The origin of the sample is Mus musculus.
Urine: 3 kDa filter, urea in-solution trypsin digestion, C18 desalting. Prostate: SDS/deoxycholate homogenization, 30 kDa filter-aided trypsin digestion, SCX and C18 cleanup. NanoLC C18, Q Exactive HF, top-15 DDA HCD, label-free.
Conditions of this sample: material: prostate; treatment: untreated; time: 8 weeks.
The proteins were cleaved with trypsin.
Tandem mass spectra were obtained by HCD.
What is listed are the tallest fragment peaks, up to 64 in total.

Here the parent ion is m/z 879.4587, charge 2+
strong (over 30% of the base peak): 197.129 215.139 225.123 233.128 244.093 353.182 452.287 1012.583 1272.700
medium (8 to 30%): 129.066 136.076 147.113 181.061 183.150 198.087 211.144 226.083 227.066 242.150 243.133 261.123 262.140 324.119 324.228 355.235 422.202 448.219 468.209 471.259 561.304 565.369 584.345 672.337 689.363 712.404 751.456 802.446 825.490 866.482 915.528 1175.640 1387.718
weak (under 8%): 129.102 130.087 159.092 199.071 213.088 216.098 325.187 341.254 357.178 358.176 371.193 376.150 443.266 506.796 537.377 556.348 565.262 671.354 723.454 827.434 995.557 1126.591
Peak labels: 147.11: y1 +K | 262.14: y2 +D | 448.22: y3 +W | 561.30: y4 +L | 689.36: y5 +Q | 802.45: y6 +L | 915.53: y7 +L | 1012.58: y8 +P | 506.80: y8^2+ | 1175.64: y9 +Y | 1272.70: y10 +P | 1387.72: y11 +D | 243.13: b2 +EL | 371.19: b3 +Q | 129.10: y1-18 | 130.09: y1-17 | 671.35: y5-18 | 672.34: y5-17 | 995.56: y8-17 | 225.12: b2-18 | 353.18: b3-18 | 468.21: b4-18 | 565.26: b5-18 | 215.14: a2 | 183.15: int PL-28 | 211.14: int PL | 213.09: int DP | 216.10: int QD-28 | 233.13: int PY-28 | 242.15: int LQ | 244.09: int QD | 261.12: int PY | 324.23: int PLL | 355.24: int LLQ | 357.18: int LQD | 358.18: int PYP | 376.15: int DPY | 452.29: int PLLQ | 471.26: int PYPL | 565.37: int PLLQL | 584.35: int PYPLL | 712.40: int PYPLLQ | 751.46: int PLLQLW | 136.08: Imm-Y | 159.09: Imm-W
Putative peptide: ELQDPYPLLQLWDK
Match probability: 99%
Chemical formula: C83H124N18O24; Precursor mass error: -0.4 ppm; Share of listed intensity explained: 81%; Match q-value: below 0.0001; Precursor neutral mass: 1756.903 Da; Order taken from the database: E1-L2